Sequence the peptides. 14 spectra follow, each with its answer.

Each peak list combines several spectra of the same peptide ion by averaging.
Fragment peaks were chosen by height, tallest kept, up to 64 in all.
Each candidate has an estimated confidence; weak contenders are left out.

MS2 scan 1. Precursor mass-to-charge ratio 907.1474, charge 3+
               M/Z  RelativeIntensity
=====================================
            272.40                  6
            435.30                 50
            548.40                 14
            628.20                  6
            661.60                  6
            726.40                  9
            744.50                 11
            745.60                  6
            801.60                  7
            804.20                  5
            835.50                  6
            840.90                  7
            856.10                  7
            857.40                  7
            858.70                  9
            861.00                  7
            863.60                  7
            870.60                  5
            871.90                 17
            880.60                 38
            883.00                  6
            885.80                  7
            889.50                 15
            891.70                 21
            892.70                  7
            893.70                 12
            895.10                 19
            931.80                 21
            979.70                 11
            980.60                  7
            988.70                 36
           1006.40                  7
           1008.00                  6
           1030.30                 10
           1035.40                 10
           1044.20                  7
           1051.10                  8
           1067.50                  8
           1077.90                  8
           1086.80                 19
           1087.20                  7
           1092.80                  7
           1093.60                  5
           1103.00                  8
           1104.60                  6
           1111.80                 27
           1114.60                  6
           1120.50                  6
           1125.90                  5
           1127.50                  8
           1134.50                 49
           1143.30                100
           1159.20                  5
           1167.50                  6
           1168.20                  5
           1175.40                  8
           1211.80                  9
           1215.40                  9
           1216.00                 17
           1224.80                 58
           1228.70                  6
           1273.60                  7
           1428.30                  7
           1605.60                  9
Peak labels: 435.30 (y3), 548.40 (y4), 726.40 (b7-H2O), 744.50 (b7), 858.70 (b8), 883.00 (y14++), 889.50 (y7), 931.80 (y15++), 979.70 (y16-H2O++), 988.70 (y16++), 1030.30 (b18++), 1086.80 (b19++), 1103.00 (y18-NH3++ or y18-H2O++), 1111.80 (y18++), 1114.60 (y9), 1134.50 (b20-H2O++), 1143.30 (b20++), 1159.20 (y19-H2O++), 1168.20 (y19++), 1211.80 (y20++), 1224.80 (b21++), 1228.70 (y10)
Possible identities:
#1 VVVSIFVNPM(ox)QFNNPQDLLLYPR - high

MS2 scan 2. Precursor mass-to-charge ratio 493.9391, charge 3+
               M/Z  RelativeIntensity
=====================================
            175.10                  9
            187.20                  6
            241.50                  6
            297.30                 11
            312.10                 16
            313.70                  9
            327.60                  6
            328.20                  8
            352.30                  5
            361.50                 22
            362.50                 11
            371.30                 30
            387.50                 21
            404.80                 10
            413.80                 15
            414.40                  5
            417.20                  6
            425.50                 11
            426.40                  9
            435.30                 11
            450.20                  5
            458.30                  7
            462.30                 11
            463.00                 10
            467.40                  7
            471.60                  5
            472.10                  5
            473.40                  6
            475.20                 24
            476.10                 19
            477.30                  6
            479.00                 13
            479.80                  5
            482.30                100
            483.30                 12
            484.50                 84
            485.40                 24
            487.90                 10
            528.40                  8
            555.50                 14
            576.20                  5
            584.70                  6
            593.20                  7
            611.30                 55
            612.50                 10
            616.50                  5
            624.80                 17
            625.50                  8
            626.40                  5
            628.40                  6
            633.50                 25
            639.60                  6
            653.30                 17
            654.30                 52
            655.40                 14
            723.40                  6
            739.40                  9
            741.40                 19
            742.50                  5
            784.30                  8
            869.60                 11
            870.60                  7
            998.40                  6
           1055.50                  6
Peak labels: 175.10 (y1), 187.20 (a2), 312.10 (y2), 371.30 (b3 or b7++), 404.80 (y7-H2O++), 413.80 (y7++), 425.50 (y3), 435.30 (b8++), 450.20 (b4-H2O), 482.30 (y4), 483.30 (y4 isotope), 528.40 (b10++), 555.50 (y10++ or b5), 611.30 (y5), 633.50 (y11++), 653.30 (b12++), 654.30 (b6), 655.40 (b6 isotope), 723.40 (b7-H2O), 739.40 (y6), 741.40 (b7), 742.50 (b7 isotope), 869.60 (b8), 870.60 (b8 isotope), 998.40 (b9), 1055.50 (b10)
Possible identities:
#1 TIRPSVSQEGIHR - high

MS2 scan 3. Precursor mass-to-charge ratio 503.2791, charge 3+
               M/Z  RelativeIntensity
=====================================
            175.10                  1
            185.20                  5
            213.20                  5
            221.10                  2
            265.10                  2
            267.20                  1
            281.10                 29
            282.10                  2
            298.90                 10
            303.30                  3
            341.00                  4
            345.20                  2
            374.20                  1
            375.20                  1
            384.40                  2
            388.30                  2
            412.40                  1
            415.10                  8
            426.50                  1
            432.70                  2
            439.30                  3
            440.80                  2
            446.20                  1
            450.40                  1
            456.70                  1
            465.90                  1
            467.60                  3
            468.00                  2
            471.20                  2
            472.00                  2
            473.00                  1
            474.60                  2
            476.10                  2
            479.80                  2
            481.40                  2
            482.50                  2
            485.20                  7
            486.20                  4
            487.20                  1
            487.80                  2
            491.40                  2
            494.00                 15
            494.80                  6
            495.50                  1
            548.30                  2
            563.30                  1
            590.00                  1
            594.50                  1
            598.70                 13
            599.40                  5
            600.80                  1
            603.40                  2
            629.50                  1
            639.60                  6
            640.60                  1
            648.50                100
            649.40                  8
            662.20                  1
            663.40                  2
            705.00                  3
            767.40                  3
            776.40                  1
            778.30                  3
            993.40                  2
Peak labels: 185.20 (a2), 213.20 (b2), 303.30 (y2), 384.40 (y6++), 491.40 (y8++), 548.30 (y9++), 598.70 (y10++), 648.50 (y11++), 705.00 (y12++), 767.40 (y6)
Possible identities:
#1 VIVTNTIPHDDKR - high

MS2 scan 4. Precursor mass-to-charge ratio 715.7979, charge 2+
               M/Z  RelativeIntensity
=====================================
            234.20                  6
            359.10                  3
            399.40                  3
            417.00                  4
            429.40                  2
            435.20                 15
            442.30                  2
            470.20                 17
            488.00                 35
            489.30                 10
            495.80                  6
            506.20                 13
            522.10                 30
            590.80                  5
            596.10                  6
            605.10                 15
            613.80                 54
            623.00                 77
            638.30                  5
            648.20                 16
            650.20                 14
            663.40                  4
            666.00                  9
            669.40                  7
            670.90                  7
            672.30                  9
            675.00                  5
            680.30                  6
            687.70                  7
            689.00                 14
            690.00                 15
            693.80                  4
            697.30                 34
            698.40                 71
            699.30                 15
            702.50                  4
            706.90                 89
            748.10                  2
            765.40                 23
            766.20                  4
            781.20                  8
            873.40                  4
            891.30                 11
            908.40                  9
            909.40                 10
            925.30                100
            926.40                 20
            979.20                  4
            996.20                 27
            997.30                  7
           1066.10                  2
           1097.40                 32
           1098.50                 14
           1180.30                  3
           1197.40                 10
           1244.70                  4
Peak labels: 234.20 (y2), 435.20 (y4 or b4), 488.00 (b5-H2O), 506.20 (b5), 522.10 (y5), 613.80 (y11-H2O++), 623.00 (y11++), 638.30 (a6), 648.20 (b6-H2O), 650.20 (y6), 666.00 (b6), 672.30 (y12++), 706.90 (precursor-H2O++), 765.40 (y7), 781.20 (b7), 891.30 (b8-H2O), 908.40 (y8-NH3), 909.40 (b8), 925.30 (y8), 926.40 (y8 isotope), 996.20 (b9 or y9), 1097.40 (y10), 1098.50 (y10 isotope), 1180.30 (b11-NH3), 1197.40 (b11)
Possible identities:
#1 SVM(ox)TAC(cam)DQSSNSK - high

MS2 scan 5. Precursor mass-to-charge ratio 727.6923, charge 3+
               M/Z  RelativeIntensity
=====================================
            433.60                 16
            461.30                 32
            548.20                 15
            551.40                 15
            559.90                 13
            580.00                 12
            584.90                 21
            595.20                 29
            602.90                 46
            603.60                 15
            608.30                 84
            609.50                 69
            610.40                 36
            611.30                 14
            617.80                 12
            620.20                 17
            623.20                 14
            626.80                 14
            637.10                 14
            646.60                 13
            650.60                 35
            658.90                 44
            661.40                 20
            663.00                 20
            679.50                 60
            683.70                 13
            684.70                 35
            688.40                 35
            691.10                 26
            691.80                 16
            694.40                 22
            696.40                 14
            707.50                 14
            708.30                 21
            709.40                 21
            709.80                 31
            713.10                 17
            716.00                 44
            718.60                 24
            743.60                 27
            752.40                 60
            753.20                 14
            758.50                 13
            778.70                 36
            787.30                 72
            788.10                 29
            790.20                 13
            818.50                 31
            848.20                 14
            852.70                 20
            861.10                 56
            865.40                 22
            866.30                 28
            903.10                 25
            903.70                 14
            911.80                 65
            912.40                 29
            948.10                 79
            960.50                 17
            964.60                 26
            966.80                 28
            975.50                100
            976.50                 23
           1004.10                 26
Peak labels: 461.30 (y4), 559.90 (b9++), 608.30 (y5), 658.90 (b11++), 661.40 (y6-H2O), 679.50 (y6), 787.30 (b13++), 861.10 (b14++), 865.40 (y7), 911.80 (b15++), 964.60 (y8), 975.50 (b16++), 1004.10 (b17++)
Possible identities:
#1 TNQSQFQHFVVWAFTQGR - high

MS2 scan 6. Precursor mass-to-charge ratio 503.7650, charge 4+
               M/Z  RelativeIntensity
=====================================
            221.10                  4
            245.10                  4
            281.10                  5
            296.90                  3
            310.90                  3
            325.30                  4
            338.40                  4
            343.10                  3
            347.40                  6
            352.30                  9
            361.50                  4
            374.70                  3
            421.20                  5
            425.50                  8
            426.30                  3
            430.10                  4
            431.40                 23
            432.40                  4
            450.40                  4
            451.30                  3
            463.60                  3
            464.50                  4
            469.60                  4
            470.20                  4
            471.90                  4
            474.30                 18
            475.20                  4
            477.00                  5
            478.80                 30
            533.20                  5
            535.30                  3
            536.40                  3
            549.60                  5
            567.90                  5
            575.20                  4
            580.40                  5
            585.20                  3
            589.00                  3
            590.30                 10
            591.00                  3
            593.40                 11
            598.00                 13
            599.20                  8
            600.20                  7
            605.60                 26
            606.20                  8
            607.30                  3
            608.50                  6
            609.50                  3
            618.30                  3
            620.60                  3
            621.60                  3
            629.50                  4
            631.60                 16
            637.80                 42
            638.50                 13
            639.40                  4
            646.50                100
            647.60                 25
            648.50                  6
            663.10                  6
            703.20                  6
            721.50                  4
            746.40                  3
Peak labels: 431.40 (y12+++), 535.30 (y5), 590.30 (b7-H2O), 598.00 (y11++), 605.60 (y18+++), 637.80 (y19+++), 646.50 (y12++), 721.50 (b8)
Possible identities:
#1 TPGGHASIPPPHTNIGLMSK - high

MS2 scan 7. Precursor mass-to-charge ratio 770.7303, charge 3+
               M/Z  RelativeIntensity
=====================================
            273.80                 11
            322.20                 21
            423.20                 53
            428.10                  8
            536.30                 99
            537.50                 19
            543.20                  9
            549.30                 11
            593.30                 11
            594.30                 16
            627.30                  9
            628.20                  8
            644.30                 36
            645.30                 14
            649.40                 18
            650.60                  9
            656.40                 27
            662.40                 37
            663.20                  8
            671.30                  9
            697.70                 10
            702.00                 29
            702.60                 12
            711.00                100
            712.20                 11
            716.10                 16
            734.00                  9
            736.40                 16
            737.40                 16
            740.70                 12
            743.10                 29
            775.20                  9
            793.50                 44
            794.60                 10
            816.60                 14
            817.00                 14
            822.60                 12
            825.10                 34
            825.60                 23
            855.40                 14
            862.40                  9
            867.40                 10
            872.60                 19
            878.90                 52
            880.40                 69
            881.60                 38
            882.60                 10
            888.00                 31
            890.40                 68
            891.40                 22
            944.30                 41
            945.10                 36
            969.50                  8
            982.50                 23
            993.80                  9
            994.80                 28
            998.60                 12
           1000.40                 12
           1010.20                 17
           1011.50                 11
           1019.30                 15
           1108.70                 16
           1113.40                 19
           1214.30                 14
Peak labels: 322.20 (y2), 423.20 (y3), 536.30 (y4), 549.30 (b4), 644.30 (b5-H2O), 649.40 (y5), 650.60 (y5 isotope), 662.40 (y12++ or b5), 711.00 (y13++), 716.10 (b12++), 736.40 (y6), 793.50 (y7), 794.60 (y7 isotope), 822.60 (b15-H2O++), 825.10 (y15++), 862.40 (a7 or y8-H2O), 878.90 (b16-H2O++), 880.40 (y8), 888.00 (b16++), 890.40 (b7), 891.40 (b7 isotope), 944.30 (b17++), 969.50 (b8-H2O), 1010.20 (y18-H2O++), 1019.30 (y18++), 1108.70 (y10)
Possible identities:
#1 SWFQLLDPSQDLSGSILTFR - high

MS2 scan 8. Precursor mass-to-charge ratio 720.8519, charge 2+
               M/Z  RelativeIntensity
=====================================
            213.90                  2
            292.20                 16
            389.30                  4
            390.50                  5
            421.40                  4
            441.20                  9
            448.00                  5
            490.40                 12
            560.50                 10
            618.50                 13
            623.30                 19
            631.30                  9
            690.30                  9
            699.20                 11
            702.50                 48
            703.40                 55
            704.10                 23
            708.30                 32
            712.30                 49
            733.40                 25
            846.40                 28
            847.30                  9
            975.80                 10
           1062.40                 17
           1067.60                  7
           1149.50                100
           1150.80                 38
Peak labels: 292.20 (b2), 389.30 (y3), 448.00 (b4-H2O), 490.40 (y4), 618.50 (y5), 690.30 (b6-H2O), 708.30 (b6), 712.30 (precursor-H2O++), 733.40 (y6), 846.40 (y7), 847.30 (y7 isotope), 975.80 (y8), 1062.40 (y9), 1149.50 (y10)
Possible identities:
#1 YQSSEIDQTTLR - high

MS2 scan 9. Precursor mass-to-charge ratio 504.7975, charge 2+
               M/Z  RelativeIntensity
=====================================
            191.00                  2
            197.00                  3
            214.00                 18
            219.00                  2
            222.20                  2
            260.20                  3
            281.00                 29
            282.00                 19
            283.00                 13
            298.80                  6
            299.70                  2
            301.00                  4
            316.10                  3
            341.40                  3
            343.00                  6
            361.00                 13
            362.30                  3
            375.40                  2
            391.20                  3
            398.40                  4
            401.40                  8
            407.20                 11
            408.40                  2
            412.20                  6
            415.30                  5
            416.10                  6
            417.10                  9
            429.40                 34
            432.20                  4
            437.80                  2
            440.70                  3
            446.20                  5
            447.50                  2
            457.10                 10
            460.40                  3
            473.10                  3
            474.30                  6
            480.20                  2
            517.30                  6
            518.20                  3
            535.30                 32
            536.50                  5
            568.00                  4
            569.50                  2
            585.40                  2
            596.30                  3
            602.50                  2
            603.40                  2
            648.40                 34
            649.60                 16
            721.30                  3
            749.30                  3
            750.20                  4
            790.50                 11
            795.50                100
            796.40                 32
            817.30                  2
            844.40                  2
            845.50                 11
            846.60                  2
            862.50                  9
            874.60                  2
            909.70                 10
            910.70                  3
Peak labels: 197.00 (b2-NH3), 214.00 (b2), 260.20 (y2), 361.00 (b3), 407.20 (y3), 408.40 (y3 isotope), 474.30 (b4), 517.30 (y4-H2O), 535.30 (y4), 648.40 (y5), 649.60 (y5 isotope), 749.30 (b6), 795.50 (y6), 796.40 (y6 isotope), 845.50 (b7-NH3), 846.60 (b7-NH3 isotope), 862.50 (b7), 909.70 (y7), 910.70 (y7 isotope)
Possible identities:
#1 VNFLQFLK - high

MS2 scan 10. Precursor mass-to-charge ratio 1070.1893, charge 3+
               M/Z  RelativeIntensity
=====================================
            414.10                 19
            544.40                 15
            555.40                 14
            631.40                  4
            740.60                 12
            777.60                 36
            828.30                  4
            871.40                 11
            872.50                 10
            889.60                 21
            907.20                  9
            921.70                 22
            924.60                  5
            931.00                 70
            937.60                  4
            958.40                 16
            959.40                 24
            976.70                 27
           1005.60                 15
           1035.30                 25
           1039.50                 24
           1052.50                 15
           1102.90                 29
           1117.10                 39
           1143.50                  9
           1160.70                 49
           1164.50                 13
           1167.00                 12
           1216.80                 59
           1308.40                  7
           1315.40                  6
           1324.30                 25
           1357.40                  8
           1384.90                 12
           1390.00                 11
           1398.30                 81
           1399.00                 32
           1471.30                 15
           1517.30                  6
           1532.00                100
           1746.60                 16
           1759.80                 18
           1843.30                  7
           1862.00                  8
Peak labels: 414.10 (y4), 544.40 (y5-NH3), 631.40 (b6-NH3), 777.60 (y7), 889.60 (b8), 921.70 (b17-H2O++), 976.70 (b9), 1005.60 (y9), 1102.90 (b20++), 1117.10 (y20++), 1160.70 (b11 or y21++), 1167.00 (b21++), 1216.80 (b22++), 1398.30 (b25++), 1532.00 (b28++)
Possible identities:
#1 YLVNTGQLSPSEDDNLLTNEEVSEFPAVK - fairly high

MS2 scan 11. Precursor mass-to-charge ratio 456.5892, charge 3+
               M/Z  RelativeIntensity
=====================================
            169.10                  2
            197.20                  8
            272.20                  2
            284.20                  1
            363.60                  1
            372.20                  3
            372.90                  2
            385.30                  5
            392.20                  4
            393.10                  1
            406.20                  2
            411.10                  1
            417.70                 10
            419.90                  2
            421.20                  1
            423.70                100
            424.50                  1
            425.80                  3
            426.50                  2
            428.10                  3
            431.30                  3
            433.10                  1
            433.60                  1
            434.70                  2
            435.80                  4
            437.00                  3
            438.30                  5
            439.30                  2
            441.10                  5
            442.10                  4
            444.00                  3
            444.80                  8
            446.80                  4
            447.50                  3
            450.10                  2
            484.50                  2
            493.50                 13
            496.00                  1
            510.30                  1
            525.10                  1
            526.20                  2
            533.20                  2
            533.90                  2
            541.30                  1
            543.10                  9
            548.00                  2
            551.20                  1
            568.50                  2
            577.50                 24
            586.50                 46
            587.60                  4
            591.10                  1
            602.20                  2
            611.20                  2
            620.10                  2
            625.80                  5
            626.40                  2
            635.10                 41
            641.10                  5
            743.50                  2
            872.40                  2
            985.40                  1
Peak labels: 197.20 (b2), 272.20 (y5++), 372.20 (y7++), 406.20 (y4), 417.70 (y12-H2O+++), 423.70 (y12+++), 493.50 (y9++), 543.10 (y10++), 577.50 (y11-H2O++), 586.50 (y11++), 635.10 (y12++), 743.50 (y7), 872.40 (y8)
Possible identities:
#1 VPSVLESIHTTGK - high

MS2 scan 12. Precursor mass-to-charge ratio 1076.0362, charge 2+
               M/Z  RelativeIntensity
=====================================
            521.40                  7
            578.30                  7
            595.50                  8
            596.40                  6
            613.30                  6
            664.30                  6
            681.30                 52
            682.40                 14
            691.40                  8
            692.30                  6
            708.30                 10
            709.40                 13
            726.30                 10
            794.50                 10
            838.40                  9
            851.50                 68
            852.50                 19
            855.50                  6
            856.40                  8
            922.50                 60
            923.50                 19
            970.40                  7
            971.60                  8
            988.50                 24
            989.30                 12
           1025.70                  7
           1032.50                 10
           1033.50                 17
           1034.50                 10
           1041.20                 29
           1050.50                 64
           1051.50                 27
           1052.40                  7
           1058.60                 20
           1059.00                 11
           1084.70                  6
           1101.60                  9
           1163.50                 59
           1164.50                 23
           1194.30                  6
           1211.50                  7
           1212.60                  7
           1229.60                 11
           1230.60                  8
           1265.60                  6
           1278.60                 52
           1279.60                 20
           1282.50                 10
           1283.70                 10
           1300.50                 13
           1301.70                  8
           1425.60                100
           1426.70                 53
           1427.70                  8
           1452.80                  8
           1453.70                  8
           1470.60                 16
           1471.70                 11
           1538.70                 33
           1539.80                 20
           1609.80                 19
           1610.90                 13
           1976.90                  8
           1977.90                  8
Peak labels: 521.40 (y4), 595.50 (b6-H2O), 613.30 (b6), 664.30 (y5-NH3), 681.30 (y5), 682.40 (y5 isotope), 708.30 (b7-H2O), 709.40 (b7-NH3), 726.30 (b7), 794.50 (y6), 851.50 (y7), 852.50 (y7 isotope), 855.50 (b8-H2O), 856.40 (b8-NH3), 922.50 (y8), 923.50 (y8 isotope), 970.40 (b9-H2O), 988.50 (b9), 1025.70 (y18++), 1032.50 (y9-H2O), 1033.50 (y9-NH3), 1034.50 (y9-NH3 isotope), 1050.50 (y9), 1051.50 (y9 isotope), 1084.70 (b10-NH3), 1101.60 (b10), 1163.50 (y10), 1164.50 (y10 isotope), 1211.50 (b11-H2O), 1212.60 (b11-NH3), 1229.60 (b11), 1230.60 (b11 isotope), 1278.60 (y11), 1279.60 (y11 isotope), 1282.50 (b12-H2O), 1300.50 (b12), 1301.70 (b12 isotope), 1425.60 (y12), 1426.70 (y12 isotope), 1452.80 (b14-H2O), 1453.70 (b14-NH3), 1470.60 (b14), 1471.70 (b14 isotope), 1538.70 (y13), 1539.80 (y13 isotope), 1609.80 (y14), 1610.90 (y14 isotope), 1976.90 (b18), 1977.90 (b18 isotope)
Possible identities:
#1 TPTNQAIFDIQAGIC(cam)QAFR - high

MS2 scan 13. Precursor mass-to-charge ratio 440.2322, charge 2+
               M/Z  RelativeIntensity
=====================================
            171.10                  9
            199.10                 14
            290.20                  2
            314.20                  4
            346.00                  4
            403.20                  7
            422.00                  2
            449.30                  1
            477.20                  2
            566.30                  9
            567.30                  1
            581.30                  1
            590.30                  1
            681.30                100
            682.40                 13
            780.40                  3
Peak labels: 171.10 (a2), 199.10 (b2), 290.20 (y2), 314.20 (b3), 403.20 (y3), 477.20 (b4), 566.30 (y4), 567.30 (y4 isotope), 590.30 (b5), 681.30 (y5), 682.40 (y5 isotope), 780.40 (y6)
Possible identities:
#1 VVDYIDR - high

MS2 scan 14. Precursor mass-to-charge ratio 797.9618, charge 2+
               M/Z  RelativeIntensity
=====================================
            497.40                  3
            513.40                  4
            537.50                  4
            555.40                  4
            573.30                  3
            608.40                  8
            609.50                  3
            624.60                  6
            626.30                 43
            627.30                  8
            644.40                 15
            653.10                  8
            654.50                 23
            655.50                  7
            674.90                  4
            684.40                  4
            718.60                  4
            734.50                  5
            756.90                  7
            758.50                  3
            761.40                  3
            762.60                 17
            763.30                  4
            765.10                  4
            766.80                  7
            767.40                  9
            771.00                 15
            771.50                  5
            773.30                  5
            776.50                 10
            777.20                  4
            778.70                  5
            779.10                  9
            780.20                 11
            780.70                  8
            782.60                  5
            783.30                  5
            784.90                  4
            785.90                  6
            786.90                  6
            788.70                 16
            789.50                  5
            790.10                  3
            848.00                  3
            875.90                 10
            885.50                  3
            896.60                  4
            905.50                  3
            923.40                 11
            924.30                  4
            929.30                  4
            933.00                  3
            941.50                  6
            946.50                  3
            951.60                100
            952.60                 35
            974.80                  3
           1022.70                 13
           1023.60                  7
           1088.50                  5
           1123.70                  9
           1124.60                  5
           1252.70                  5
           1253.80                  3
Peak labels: 573.30 (b6), 626.30 (b7-H2O), 627.30 (b7-H2O isotope), 644.40 (b7), 654.50 (y6), 655.50 (y6 isotope), 767.40 (y7), 923.40 (b10-H2O), 924.30 (b10-H2O isotope), 941.50 (b10), 951.60 (y9), 952.60 (y9 isotope), 1022.70 (y10), 1023.60 (y10 isotope), 1123.70 (y11), 1124.60 (y11 isotope), 1252.70 (y12), 1253.80 (y12 isotope)
Possible identities:
#1 TGAIETAPSIPLLGVR - fairly high

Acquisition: organism=Schizosaccharomyces pombe. Fragmentation | CID. Expect fragment mass errors of up to 0.5 m/z.